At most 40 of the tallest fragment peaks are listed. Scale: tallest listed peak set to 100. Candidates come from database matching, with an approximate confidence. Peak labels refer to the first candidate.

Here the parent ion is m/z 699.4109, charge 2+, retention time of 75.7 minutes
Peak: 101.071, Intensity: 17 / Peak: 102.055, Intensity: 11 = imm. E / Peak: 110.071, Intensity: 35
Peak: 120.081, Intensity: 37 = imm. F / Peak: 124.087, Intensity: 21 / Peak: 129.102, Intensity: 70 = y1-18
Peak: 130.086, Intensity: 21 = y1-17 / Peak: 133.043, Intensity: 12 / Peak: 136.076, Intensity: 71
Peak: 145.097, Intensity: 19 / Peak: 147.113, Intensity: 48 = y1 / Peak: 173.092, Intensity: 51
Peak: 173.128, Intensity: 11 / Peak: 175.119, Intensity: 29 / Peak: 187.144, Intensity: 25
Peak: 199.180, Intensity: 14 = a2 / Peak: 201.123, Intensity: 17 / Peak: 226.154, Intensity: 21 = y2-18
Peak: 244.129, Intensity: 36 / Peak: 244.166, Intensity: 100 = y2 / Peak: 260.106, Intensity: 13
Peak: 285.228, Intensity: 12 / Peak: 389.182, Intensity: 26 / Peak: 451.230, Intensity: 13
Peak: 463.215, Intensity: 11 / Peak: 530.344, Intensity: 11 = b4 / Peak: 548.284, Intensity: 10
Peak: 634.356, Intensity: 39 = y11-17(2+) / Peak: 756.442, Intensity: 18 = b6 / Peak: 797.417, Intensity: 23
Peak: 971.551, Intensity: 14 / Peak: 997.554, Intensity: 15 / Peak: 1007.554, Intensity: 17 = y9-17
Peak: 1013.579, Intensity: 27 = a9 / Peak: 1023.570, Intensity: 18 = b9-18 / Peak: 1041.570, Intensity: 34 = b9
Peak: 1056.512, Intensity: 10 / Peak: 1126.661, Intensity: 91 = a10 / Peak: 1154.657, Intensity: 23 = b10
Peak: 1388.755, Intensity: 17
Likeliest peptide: ILFRPEPSTLPK (probable, 90%)
Chemical formula: C66H108N16O17; Precursor error: -0.4 ppm; Matched intensity: 54%; Bond coverage: 5 of 11; From protein: Prohibitin (A0A5K4FC32); Protein positions: 94-105; Order not shown by the fragments: I1-R4, P5-E6, P7-T9

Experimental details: The sample was prepared from Schistosoma mansoni. Digested with trypsin.